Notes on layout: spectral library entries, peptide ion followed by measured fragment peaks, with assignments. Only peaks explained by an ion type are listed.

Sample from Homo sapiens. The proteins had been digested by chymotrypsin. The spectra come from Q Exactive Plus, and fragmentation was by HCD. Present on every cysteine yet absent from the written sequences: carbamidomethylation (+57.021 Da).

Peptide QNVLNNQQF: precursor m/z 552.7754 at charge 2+
101.07: 49 "a1"; 120.08: 100 "imm(F)"; 166.09: 63 "y1"
225.10: 16 "b2-H2O"; 226.08: 24 "b2-NH3"; 228.13: 17 "internal-LN"
229.09: 13 "internal-NN"; 243.11: 53 "b2"; 276.13: 49 "y2-H2O"
277.12: 50 "y2-NH3"; 294.15: 16 "y2"; 324.17: 32 "b3-H2O"
325.15: 46 "b3-NH3"; 342.18: 100 "b3"; 357.15: 14 "internal-NNQ"
437.25: 19 "b4-H2O"; 438.24: 12 "b4-NH3"; 455.26: 25 "b4"
470.23: 9 "internal-LNNQ"; 569.30: 25 "b5"; 666.32: 10 "b6-NH3"
683.34: 10 "b6"; 794.37: 11 "b7-NH3"
Estimated confidence: 99%

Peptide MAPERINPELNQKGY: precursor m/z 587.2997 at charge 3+
101.07: 12 "imm(Q)"; 104.05: 50 "imm(M)"; 136.08: 20 "imm(Y)"
175.09: 100 "a2"; 182.08: 18 "y1"; 203.08: 44 "b2"
239.10: 9 "y2"; 367.20: 26 "y3"; 474.74: 14 "y8++"
519.94: 15 "y13+++"; 609.30: 19 "y5"; 610.33: 50 "internal-PERIN"
722.38: 30 "y6"; 770.89: 18 "y13-NH3++"; 779.40: 77 "y13++"
812.40: 12 "b7"; 814.92: 19 "y14++"; 948.48: 10 "y8"
Estimated confidence: 99%

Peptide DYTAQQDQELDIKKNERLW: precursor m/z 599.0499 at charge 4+
101.07: 20 "imm(Q)"; 102.06: 6 "imm(E)"; 136.08: 26 "imm(Y)"
145.10: 19 "internal-TA-CO"; 173.09: 12 "internal-TA"; 200.10: 9 "internal-AQ"
244.09: 7 "internal-QD"; 251.10: 100 "a2"; 279.10: 20 "b2"
301.15: 4 "internal-TAQ"; 362.14: 9 "b3-H2O"; 380.15: 9 "b3"
433.17: 8 "b4-H2O"; 487.28: 11 "y7++"; 543.82: 23 "y8++"
561.23: 5 "b5-H2O"; 601.34: 18 "y9++"; 657.88: 24 "y10++"
713.40: 8 "y11-H2O++"; 717.37: 13 "y5"; 722.40: 20 "y11++"
777.92: 16 "y12-NH3++"; 786.43: 11 "y12++"; 835.43: 4 "y13-NH3++"
843.94: 24 "y13++"; 845.46: 16 "y6"; 898.97: 4 "y14-H2O++"
899.46: 14 "y14-NH3++"; 907.98: 15 "y14++"; 963.49: 14 "y15-NH3++"
973.56: 8 "y7"; 1086.64: 5 "y8"
Estimated confidence: 99%